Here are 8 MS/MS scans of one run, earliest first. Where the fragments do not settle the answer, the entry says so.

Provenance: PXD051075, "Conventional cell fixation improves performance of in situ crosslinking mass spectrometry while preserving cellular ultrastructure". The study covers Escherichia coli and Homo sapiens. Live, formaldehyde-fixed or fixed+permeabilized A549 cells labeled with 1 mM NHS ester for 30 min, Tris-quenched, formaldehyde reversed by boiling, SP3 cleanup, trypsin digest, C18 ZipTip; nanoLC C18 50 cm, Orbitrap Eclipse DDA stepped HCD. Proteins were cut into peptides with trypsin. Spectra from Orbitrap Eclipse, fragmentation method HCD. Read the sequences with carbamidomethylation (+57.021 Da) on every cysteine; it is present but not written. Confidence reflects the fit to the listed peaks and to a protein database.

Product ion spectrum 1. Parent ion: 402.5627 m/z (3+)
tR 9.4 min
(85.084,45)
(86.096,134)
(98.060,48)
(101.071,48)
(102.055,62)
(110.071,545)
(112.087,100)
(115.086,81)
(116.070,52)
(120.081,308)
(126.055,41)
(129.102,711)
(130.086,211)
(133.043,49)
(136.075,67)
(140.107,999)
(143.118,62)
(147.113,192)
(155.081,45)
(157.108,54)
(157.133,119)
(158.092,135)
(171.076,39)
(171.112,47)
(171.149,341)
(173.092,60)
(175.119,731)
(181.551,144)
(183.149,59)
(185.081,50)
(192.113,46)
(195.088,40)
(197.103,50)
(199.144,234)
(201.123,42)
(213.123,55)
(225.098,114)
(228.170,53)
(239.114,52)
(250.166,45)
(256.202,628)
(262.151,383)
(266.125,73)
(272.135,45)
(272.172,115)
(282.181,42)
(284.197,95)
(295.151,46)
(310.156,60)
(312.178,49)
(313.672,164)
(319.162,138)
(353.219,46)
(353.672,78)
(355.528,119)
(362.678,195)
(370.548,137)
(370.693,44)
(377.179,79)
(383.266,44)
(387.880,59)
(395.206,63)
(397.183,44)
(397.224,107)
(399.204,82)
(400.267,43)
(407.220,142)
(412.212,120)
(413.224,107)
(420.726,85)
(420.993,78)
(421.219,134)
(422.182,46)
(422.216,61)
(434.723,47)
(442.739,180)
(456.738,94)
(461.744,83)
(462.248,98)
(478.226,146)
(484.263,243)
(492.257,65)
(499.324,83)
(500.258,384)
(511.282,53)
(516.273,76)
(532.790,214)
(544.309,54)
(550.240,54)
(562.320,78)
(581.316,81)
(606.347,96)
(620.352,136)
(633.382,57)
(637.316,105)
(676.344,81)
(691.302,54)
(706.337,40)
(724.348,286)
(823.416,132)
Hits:
1. K(+56.03)VVVSHSTHR (strong)
Modified residues: propionylation on K1 | Mass error: -1.1 ppm | Share of listed intensity explained: 34% | Cleavages seen: 9 of 9 | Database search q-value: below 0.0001 | Source protein: Eukaryotic translation initiation factor 3 subunit M (EIF3M, Q7L2H7)
Identified fragments: 110.071 (immonium H), 112.087 (immonium R-NH3), 157.108 (y1-H2O), 157.133 (a1), 158.092 (y1-NH3), 175.119 (y1), 256.202 (a2), 284.197 (b2), 295.151 (y2-NH3), 310.156 (y5-H2O^2), 312.178 (y2), 319.162 (y5^2), 353.672 (y6-H2O^2), 362.678 (y6^2), 383.266 (b3), 412.212 (y7^2), 413.224 (y3), 461.744 (y8^2), 462.248 (y8^2 isotope), 500.258 (y4), 511.282 (y9^2), 637.316 (y5), 706.337 (y6-H2O), 724.348 (y6), 823.416 (y7)

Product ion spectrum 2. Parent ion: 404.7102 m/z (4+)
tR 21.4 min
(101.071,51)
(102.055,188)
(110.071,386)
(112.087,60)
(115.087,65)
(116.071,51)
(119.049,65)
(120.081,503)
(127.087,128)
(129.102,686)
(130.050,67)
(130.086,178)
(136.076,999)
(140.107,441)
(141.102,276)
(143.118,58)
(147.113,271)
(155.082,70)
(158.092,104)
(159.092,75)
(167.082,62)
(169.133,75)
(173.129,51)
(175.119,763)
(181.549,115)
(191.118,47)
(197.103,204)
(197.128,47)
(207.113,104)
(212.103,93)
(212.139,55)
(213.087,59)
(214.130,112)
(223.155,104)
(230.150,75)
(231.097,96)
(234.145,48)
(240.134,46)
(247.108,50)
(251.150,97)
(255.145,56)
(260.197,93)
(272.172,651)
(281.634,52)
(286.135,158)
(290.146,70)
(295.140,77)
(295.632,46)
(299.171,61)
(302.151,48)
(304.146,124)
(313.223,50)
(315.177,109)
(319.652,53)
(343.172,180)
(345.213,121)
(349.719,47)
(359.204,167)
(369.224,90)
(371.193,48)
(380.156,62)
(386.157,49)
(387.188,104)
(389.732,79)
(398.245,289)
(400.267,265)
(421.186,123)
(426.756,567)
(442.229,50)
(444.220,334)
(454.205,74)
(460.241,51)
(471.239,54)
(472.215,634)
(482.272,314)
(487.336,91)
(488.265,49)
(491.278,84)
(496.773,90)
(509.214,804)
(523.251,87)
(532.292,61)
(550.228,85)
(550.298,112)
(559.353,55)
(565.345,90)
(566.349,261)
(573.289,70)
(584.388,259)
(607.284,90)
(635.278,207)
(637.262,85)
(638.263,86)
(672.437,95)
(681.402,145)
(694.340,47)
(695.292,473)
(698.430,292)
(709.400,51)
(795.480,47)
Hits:
1. GREEYEGPNK(+56.03)KPR (strong)
Modified residues: propionylation on K10 | Mass error: +0.2 ppm | Share of listed intensity explained: 47% | Cleavages seen: 11 of 12 | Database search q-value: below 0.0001 | Source protein: Splicing factor, proline- and glutamine-rich (SFPQ, P23246)
Identified fragments: 102.055 (immonium E), 112.087 (immonium R-NH3), 127.087 (int GP-CO), 136.076 (immonium Y), 155.082 (int GP), 158.092 (y1-NH3), 175.119 (y1), 197.103 (b2-NH3), 212.103 (int PN), 214.130 (b2), 255.145 (y2-NH3), 272.172 (y2), 299.171 (int NK(+56.03)), 313.223 (int K(+56.03)K), 315.177 (a3), 343.172 (b3), 349.719 (y5^2), 389.732 (y6-NH3^2), 398.245 (y6^2), 400.267 (y3), 426.756 (y7^2), 444.220 (a4), 454.205 (b4-H2O), 472.215 (b4), 482.272 (y8-H2O^2), 491.278 (y8^2), 584.388 (y4), 607.284 (a5), 635.278 (b5), 681.402 (y5-NH3), 698.430 (y5), 795.480 (y6)

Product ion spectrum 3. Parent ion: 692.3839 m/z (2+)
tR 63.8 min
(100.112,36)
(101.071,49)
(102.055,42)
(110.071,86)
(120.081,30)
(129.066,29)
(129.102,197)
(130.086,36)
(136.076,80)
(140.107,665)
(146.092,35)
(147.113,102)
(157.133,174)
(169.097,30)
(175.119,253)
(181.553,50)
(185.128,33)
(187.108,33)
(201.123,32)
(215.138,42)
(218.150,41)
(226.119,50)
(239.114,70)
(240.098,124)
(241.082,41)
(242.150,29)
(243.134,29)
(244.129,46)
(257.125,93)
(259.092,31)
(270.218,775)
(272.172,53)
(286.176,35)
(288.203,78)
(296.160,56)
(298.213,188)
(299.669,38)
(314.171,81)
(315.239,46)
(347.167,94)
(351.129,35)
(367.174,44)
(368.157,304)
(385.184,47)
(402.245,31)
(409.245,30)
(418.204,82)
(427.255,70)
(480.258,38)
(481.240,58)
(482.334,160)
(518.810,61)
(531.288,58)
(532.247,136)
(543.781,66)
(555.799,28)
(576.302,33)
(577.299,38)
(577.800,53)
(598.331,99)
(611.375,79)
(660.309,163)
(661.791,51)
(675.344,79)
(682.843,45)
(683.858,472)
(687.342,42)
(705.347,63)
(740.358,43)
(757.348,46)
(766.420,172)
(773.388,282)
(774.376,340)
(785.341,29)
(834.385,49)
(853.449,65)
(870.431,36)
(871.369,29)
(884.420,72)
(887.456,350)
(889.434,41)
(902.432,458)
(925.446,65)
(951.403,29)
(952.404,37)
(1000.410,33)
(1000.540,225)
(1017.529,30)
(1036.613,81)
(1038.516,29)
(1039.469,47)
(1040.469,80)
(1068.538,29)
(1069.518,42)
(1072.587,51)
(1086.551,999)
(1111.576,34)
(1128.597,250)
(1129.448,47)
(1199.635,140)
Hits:
1. K(+56.03)IK(+56.03)ELQNAGDR (strong)
Modified residues: propionylation on K1 and propionylation on K3 | Mass error: +1.1 ppm | Share of listed intensity explained: 44% | Cleavages seen: 9 of 10 | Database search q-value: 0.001 | Source protein: Plectin (PLEC, Q15149)
Identified fragments: 101.071 (immonium Q), 102.055 (immonium E), 129.066 (int AG), 157.133 (a1), 175.119 (y1), 215.138 (int EL-CO), 242.150 (int LQ), 243.134 (int EL), 270.218 (a2), 286.176 (int K(+56.03)E-CO), 296.160 (int K(+56.03)E-H2O), 298.213 (b2), 314.171 (int K(+56.03)E), 347.167 (y3), 409.245 (int IK(+56.03)E-H2O), 418.204 (y4), 427.255 (int IK(+56.03)E), 482.334 (b3), 532.247 (y5), 543.781 (y9^2), 611.375 (b4), 660.309 (y6), 773.388 (y7), 884.420 (y8-H2O), 902.432 (y8), 1068.538 (y9-H2O), 1069.518 (y9-NH3), 1086.551 (y9), 1199.635 (y10)

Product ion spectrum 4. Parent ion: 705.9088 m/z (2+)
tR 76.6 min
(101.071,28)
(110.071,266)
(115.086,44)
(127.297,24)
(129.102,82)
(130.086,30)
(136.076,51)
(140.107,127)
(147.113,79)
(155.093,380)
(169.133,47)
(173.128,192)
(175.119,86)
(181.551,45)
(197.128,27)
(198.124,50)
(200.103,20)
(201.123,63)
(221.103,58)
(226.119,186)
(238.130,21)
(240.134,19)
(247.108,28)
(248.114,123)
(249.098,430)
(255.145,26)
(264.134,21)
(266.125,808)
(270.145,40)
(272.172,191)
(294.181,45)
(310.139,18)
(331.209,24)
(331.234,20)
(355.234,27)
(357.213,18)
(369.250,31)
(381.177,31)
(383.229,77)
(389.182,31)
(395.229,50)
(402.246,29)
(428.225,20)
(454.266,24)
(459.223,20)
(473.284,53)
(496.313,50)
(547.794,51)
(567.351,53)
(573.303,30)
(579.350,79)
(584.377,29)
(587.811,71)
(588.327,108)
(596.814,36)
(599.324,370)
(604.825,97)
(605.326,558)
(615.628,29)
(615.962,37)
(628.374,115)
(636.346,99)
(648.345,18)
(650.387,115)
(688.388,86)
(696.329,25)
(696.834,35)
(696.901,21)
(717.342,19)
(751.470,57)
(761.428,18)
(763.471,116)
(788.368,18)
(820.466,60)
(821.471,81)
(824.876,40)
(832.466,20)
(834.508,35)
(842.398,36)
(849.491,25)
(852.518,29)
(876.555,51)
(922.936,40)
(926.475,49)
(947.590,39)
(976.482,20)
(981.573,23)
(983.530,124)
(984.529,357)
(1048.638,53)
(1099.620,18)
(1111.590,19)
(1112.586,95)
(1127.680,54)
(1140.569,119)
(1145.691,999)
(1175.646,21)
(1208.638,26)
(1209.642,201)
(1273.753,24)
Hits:
1. HQPTAIIAK(+56.03)TFK (strong)
Modified residues: propionylation on K9 | Mass error: -0.0 ppm | Share of listed intensity explained: 44% | Cleavages seen: 11 of 11 | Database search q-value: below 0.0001 | Source protein: Transketolase (TKT, P29401)
Identified fragments: 101.071 (immonium Q), 110.071 (immonium H), 129.102 (y1-H2O), 130.086 (y1-NH3), 147.113 (y1), 238.130 (a2), 248.114 (b2-H2O), 249.098 (b2-NH3), 266.125 (b2), 270.145 (int PTA), 294.181 (y2), 357.213 (int AK(+56.03)T), 369.250 (int IAK(+56.03)), 383.229 (int PTAI), 395.229 (y3), 496.313 (int PTAII), 567.351 (int PTAIIA), 579.350 (y4), 628.374 (y11-H2O^2), 648.345 (b6), 650.387 (y5), 696.901 (parent-H2O^2), 761.428 (b7), 763.471 (y6), 832.466 (b8), 876.555 (y7), 947.590 (y8), 1048.638 (y9), 1099.620 (b10-H2O), 1127.680 (y10-H2O), 1145.691 (y10), 1273.753 (y11)

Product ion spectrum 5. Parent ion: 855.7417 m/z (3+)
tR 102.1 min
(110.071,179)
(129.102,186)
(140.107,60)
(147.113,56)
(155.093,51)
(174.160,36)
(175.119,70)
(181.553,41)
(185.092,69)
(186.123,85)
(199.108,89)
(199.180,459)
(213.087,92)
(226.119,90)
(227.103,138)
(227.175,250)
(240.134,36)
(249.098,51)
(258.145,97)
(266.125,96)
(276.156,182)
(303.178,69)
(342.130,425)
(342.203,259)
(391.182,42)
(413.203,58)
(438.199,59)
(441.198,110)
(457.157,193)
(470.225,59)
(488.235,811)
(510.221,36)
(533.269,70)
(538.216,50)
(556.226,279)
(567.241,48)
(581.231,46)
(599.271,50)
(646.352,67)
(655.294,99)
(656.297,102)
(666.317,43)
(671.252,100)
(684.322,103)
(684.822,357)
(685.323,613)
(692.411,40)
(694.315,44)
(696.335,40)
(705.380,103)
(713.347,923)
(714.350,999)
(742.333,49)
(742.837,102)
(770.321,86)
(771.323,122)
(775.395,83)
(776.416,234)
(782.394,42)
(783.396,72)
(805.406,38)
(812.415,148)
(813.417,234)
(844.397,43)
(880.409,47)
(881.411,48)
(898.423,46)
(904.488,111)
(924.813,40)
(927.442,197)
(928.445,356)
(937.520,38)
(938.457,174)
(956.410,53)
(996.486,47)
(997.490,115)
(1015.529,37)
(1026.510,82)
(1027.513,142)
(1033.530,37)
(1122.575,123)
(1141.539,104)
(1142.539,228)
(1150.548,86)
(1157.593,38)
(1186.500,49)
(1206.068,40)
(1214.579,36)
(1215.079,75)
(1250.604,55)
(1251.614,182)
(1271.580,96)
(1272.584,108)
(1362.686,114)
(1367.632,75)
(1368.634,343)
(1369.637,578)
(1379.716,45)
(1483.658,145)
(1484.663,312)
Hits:
1. HQEGEIFDTEKEK(+56.03)YEITEQR (weak)
Identified fragments: 110.071 (immonium H), 175.119 (y1), 249.098 (b2-NH3), 266.125 (b2), 303.178 (y2), 533.269 (y4), 581.231 (b5), 646.352 (y5), 666.317 (a6), 694.315 (b6), 775.395 (y6), 805.406 (y12^2), 927.442 (y14-H2O^2), 938.457 (y7), 956.410 (b8), 1122.575 (y8), 1141.539 (y18-H2O^2), 1150.548 (y18^2), 1186.500 (b10), 1206.068 (y19-NH3^2), 1214.579 (y19^2), 1215.079 (y19^2 isotope), 1251.614 (y9), 1362.686 (y10-NH3), 1379.716 (y10)

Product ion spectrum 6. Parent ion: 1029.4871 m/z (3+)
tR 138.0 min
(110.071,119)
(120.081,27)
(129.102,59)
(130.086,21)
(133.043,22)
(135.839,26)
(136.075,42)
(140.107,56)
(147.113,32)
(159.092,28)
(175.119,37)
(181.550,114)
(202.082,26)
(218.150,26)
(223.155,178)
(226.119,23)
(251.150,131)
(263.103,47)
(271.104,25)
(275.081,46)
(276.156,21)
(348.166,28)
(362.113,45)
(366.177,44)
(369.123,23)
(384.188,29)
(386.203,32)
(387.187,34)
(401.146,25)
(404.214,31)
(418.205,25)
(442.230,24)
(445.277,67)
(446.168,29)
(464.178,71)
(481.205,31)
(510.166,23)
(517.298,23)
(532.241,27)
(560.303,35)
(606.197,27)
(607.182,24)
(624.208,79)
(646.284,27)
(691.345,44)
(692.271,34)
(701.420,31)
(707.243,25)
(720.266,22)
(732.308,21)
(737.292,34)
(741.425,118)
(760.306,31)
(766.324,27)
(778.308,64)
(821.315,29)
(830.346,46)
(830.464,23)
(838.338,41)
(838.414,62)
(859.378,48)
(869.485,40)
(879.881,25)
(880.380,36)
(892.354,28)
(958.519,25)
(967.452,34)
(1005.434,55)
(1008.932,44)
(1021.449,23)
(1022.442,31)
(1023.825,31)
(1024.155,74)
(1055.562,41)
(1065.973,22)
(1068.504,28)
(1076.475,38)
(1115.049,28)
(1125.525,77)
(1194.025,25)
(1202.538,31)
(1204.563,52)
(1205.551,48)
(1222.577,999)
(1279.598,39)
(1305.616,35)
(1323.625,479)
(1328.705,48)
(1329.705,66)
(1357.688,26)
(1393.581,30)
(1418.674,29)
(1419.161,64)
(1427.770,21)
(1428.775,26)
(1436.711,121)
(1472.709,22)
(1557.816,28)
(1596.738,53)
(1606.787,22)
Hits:
1. HIDCAYVYQNEHEVGEAIQEK(+56.03)IQEK (strong)
Modified residues: propionylation on K21 | Mass error: -1.8 ppm | Share of listed intensity explained: 24% | Cleavages seen: 15 of 24 | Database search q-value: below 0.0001 | Source protein: Aldo-keto reductase family 1 member B10 (AKR1B10, O60218)
Identified fragments: 110.071 (immonium H), 129.102 (y1-H2O), 130.086 (y1-NH3), 133.043 (immonium C(cam)), 136.075 (immonium Y), 147.113 (y1), 223.155 (a2), 251.150 (b2), 276.156 (y2), 348.166 (b3-H2O), 366.177 (b3), 386.203 (y3-H2O), 387.187 (y3-NH3), 404.214 (y3), 442.230 (int QEK(+56.03)), 510.166 (int DCAY), 517.298 (y4), 701.420 (y5), 760.306 (b6), 830.346 (b13^2), 830.464 (y6), 859.378 (b7), 879.881 (b14^2), 880.380 (b14^2 isotope), 958.519 (y7), 1022.442 (b8), 1328.705 (y11), 1329.705 (y11 isotope), 1393.581 (b11), 1427.770 (y12), 1428.775 (y12 isotope)

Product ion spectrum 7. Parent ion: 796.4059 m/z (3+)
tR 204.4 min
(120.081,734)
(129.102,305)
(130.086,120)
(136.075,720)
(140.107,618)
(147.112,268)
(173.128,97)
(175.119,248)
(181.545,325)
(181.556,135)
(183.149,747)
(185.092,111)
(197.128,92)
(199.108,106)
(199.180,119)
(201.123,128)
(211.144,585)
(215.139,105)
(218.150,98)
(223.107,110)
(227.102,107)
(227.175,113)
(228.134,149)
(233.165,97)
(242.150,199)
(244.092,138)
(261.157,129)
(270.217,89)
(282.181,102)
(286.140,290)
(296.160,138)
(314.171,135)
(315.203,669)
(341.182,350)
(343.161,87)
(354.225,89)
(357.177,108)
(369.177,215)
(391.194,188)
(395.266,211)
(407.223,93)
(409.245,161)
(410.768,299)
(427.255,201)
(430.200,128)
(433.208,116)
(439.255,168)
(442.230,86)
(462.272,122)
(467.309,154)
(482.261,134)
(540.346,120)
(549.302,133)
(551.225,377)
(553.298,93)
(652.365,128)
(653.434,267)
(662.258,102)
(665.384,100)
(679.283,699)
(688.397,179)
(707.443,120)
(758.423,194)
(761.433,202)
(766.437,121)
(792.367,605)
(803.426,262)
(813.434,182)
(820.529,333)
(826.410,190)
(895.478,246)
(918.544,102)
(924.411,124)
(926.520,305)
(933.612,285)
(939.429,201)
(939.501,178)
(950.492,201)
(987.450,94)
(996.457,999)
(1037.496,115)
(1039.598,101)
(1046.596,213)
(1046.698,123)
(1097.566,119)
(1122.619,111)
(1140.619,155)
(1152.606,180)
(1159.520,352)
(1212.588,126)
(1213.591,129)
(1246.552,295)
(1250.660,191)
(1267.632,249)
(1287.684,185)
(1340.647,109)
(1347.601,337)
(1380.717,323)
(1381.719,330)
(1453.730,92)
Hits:
1. ETGVIEK(+56.03)LLTSYGFIQCSER isolated at M+1 (strong)
Modified residues: propionylation on K7 | Share of listed intensity explained: 33% | Cleavages seen: 12 of 19 | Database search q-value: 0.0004 | Source protein: Cold shock domain-containing protein E1 (CSDE1, O75534)
Identified fragments: 120.081 (immonium F), 136.075 (immonium Y), 175.119 (y1), 369.177 (b4-H2O), 391.194 (y3), 407.223 (b7^2), 409.245 (int IEK(+56.03)-H2O), 427.255 (int IEK(+56.03)), 482.261 (b5-H2O), 551.225 (y4), 662.258 (y5-NH3), 679.283 (y5), 792.367 (y6), 813.434 (b7), 926.520 (b8), 939.429 (y7), 996.457 (y8), 1039.598 (b9), 1159.520 (y9), 1246.552 (y10), 1347.601 (y11)

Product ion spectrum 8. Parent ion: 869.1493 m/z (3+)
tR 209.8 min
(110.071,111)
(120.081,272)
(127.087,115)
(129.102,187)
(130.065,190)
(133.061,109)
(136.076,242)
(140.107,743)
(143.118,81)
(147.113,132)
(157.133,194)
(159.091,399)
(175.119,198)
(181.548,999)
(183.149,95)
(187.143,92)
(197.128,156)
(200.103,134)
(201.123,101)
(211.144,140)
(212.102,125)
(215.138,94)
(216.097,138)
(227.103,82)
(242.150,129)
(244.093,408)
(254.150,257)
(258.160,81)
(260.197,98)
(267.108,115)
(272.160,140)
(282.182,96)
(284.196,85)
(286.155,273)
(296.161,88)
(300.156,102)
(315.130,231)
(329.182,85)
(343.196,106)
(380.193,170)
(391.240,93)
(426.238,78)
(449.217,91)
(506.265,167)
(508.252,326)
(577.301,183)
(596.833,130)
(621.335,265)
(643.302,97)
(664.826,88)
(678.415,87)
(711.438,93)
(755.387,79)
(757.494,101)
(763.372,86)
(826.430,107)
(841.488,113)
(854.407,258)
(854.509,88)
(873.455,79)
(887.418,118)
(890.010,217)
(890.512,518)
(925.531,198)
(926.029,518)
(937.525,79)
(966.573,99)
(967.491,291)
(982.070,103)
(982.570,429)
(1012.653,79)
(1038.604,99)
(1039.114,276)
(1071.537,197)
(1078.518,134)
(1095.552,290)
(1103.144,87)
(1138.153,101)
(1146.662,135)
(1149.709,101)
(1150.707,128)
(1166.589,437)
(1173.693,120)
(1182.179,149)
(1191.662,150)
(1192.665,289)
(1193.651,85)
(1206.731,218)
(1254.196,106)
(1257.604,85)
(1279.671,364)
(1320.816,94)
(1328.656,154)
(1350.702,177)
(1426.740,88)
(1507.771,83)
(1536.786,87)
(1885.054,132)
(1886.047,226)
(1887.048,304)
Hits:
1. DQASQLLAGTEATLGHAK(+56.03)TLLAAIR (very weak)
Identified fragments: 110.071 (immonium H), 175.119 (y1), 216.097 (a2), 244.093 (b2), 315.130 (b3), 643.302 (b6), 757.494 (y7), 890.010 (y17^2), 925.531 (y18^2), 967.491 (b10-H2O), 982.070 (y19^2), 1012.653 (y9), 1038.604 (y20^2), 1149.709 (y10), 1150.707 (y10 isotope), 1206.731 (y11)